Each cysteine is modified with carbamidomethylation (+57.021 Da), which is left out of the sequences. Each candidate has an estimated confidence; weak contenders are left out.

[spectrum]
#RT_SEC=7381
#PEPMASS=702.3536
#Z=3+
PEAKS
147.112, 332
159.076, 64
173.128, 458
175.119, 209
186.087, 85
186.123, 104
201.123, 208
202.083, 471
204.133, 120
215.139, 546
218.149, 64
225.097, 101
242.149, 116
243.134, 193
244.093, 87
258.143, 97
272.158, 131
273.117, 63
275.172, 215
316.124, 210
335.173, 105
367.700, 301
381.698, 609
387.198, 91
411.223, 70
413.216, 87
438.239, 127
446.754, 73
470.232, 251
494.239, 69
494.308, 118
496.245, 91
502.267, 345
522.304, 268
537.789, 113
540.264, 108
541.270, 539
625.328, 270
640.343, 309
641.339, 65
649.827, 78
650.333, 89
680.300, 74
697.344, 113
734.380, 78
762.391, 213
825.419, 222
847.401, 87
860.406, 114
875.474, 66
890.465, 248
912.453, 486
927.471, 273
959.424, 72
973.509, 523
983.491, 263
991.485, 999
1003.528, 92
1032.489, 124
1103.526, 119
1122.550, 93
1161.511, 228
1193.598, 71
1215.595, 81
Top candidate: SLAIHPDGVTMASGQVAGHEK
Match confidence: 0.99
Modified residues: none | Elemental formula: C89H145N27O30S | Intensity explained: 43% | Cleavages seen: 13 of 20 | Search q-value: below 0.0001 | Protein: Uncharacterized protein (TRIADDRAFT_63428, B3SAR2) | Measured neutral mass: 2104.039 Da | Residues whose order the peaks leave open: S1-L2, I4-H5, P6-D7, G8-V9, T10-M11, G14-Q15, H19-E20
Ions assigned: 147.11 (y1), 413.22 (y3), 470.23 (y4), 541.27 (y5), 640.34 (y6), 825.42 (y8), 912.45 (y9), 983.49 (y10), 1215.60 (y12), 201.12 (b2), 272.16 (b3), 522.30 (b5), 734.38 (b7), 367.70 (b7++), 890.47 (b9), 1122.55 (b11), 1193.60 (b12), 258.14 (y2-H2O), 387.20 (b8-H2O++), 973.51 (b10-H2O), 173.13 (a2), 494.31 (a5), 159.08 (int AS), 186.09 (int GQ), 273.12 (int SGQ)

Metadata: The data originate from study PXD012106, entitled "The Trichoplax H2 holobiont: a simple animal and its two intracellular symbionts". The origin of the sample is Trichoplax sp. H2. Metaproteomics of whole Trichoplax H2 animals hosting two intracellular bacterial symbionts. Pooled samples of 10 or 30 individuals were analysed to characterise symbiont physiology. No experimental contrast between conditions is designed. Sample conditions: material: whole animals. Enzyme used for proteolysis: trypsin. Acquired on Q Exactive with HCD.